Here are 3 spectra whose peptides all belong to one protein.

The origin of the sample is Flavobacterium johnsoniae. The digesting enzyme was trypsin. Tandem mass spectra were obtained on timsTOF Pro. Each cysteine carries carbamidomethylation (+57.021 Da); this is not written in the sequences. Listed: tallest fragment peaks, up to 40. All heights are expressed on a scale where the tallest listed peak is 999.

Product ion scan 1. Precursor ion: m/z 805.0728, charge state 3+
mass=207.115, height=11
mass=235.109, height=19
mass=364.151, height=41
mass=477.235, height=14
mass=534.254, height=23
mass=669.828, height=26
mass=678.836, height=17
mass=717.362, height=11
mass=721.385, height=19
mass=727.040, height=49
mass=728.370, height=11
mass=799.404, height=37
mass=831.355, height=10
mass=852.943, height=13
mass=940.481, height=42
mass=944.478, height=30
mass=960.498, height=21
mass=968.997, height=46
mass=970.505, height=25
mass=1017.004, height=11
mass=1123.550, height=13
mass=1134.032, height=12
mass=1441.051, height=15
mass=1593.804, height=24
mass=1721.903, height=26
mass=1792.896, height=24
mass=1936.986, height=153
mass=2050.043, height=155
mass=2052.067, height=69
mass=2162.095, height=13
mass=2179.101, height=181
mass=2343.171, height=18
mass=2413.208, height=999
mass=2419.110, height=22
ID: AYELGSAQHANLTILDKYYDK, probability 0.99
Fragment annotation: a2 at 207.12, b2 at 235.11, b3 at 364.15, b4 at 477.24, b5 at 534.25, b13-H2O++ at 669.83, b13++ at 678.84, y19+++ at 727.04, precursor-NH3+++ at 799.40, y14-NH3++ at 852.94, y16++ at 940.48, y7 at 944.48, y17++ at 969.00, y18-NH3++ at 1017.00, b20++ at 1134.03, y13 at 1593.80, y14 at 1721.90, y15 at 1792.90, y17 at 1936.99, y18 at 2050.04, y19-NH3 at 2162.10, y19 at 2179.10, precursor at 2413.21

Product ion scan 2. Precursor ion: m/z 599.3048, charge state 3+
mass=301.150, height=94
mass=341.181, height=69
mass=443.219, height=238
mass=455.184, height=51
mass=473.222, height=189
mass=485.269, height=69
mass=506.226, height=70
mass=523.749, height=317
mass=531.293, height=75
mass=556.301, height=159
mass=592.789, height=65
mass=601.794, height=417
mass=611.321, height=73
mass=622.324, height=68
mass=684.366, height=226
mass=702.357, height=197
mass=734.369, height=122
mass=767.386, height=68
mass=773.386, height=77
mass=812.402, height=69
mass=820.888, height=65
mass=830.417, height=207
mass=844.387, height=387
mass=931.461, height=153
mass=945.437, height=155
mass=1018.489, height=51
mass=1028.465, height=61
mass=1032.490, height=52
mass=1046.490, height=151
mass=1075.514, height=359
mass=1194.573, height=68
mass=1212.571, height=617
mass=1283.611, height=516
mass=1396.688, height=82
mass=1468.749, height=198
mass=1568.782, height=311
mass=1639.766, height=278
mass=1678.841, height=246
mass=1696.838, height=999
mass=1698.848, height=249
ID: VGATAIAHGSTGAGNDQIR, probability 0.99
Fragment annotation: internal-GATA at 301.15, y4 at 531.29, y6 at 702.36, y15++ at 734.37, y7 at 773.39, y8-H2O at 812.40, y8 at 830.42, y9 at 931.46, y10 at 1018.49, y11 at 1075.51, y12-H2O at 1194.57, y12 at 1212.57, y13 at 1283.61, y14 at 1396.69, y16 at 1568.78, y18-H2O at 1678.84, y18 at 1696.84

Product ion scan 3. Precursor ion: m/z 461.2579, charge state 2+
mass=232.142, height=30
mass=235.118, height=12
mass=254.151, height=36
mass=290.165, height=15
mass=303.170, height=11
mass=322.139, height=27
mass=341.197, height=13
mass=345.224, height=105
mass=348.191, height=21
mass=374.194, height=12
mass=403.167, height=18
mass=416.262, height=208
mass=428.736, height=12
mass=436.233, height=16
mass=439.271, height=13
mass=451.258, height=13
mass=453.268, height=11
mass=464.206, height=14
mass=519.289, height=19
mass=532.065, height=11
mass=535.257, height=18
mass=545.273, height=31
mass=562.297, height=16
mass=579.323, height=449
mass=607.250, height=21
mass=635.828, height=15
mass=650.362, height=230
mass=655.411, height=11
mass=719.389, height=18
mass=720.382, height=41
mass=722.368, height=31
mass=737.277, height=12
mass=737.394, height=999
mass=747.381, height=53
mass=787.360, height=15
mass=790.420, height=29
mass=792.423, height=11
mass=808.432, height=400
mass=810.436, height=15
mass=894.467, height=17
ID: LASAYAIGR, probability 0.99
Fragment annotation: y2 at 232.14, b3-H2O at 254.15, y5++ at 290.17, internal-SAY at 322.14, y3 at 345.22, internal-YAI at 348.19, y4 at 416.26, y5-NH3 at 562.30, y5 at 579.32, y6 at 650.36, y7-H2O at 719.39, y7 at 737.39, y8-H2O at 790.42, y8 at 808.43

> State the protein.
argininosuccinate synthase (SAMN05444388_104145, A0A1M5MEG3).

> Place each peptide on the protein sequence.
AYELGSAQHANLTILDKYYDK (51-71), VGATAIAHGSTGAGNDQIR (109-127), LASAYAIGR (242-250).

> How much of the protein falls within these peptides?
Covered: 49 of 397 residues = 12%.